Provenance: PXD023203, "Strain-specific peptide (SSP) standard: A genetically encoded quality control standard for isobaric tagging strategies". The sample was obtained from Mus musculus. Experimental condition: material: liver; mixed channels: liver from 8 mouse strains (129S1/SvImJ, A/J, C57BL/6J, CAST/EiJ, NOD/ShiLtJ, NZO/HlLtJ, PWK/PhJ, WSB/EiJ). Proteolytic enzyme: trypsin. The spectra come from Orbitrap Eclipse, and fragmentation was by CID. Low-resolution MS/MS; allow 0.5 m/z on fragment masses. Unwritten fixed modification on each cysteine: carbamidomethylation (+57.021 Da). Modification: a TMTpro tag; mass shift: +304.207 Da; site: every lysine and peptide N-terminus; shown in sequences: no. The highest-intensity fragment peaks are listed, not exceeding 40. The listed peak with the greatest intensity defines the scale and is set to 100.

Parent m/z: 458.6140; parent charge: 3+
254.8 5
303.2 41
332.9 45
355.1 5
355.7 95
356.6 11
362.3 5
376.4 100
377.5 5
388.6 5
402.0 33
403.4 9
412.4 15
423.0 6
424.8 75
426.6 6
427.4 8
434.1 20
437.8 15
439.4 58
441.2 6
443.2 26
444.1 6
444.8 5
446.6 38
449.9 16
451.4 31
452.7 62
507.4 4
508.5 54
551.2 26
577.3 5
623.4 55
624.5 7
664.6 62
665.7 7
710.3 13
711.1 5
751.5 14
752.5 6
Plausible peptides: {"FVLSS[Formyl]GK": "90%"}
Molecular formula: C51[13C]14H106N10[15N]4O17 | Calculated monoisotopic mass: 1372.8211 Da | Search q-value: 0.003 | Protein's organism: Mus musculus | Neutral mass: 1372.820 Da
Explained peaks: {"254.8": "y2++", "355.7": "y4++", "376.4": "b4++", "403.4": "y5-H2O++", "412.4": "y5++", "424.8": "b5-H2O++", "434.1": "b5++", "451.4": "y1+", "452.7": "parent-H2O+++", "508.5": "y2+", "551.2": "b2+", "623.4": "y3+", "624.5": "y3+ M+1", "664.6": "b3+", "665.7": "b3+ M+1", "710.3": "y4+", "751.5": "b4+", "752.5": "b4+ M+1"}